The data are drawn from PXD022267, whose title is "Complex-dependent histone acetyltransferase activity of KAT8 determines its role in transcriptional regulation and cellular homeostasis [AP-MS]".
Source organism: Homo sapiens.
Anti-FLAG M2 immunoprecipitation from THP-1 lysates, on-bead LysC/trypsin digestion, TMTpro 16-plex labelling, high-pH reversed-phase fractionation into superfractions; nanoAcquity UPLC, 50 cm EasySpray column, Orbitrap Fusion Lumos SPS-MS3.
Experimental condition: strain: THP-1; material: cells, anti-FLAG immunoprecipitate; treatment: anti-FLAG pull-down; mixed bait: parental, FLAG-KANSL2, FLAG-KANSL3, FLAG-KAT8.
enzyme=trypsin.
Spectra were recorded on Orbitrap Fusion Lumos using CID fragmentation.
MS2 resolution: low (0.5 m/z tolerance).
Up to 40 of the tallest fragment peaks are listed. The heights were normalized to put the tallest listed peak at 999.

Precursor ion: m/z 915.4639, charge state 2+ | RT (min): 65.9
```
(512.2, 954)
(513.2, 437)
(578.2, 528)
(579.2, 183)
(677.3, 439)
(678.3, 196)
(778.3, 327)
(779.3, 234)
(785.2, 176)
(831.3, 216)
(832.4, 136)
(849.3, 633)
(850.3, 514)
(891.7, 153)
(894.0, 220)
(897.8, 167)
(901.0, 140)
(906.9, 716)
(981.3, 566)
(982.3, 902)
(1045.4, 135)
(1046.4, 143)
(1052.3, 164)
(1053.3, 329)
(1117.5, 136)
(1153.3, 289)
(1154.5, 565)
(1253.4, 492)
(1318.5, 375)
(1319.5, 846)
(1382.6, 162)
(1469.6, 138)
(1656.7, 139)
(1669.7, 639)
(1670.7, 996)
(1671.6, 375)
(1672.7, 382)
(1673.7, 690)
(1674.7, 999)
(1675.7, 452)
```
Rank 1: [+304.2071]-GSEVTAPVASDSSYR
How sure: fairly high, 90%
Modified residues: a TMTpro tag on the N-terminus
Elemental formula: C71[13C]7H125N19[15N]2O29
Theoretical neutral mass: 1828.9128 Da
Precursor mass error: +0.3 ppm
Explained intensity: 35%
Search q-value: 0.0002
Source protein: PHD finger protein 20-like protein 1 (PHF20L1, A8MW92)
Species: Homo sapiens
Observed mass: 1828.913 Da
Marked peaks: {"y4": 512.2, "y4 isotope": 513.2, "b3": 578.2, "b3 isotope": 579.2, "b4": 677.3, "b4 isotope": 678.3, "b5": 778.3, "y7": 785.2, "b6-H2O": 831.3, "b6-H2O isotope": 832.4, "b6": 849.3, "y9": 981.3, "b8": 1045.4, "y10": 1052.3, "y11": 1153.3, "b11": 1318.5}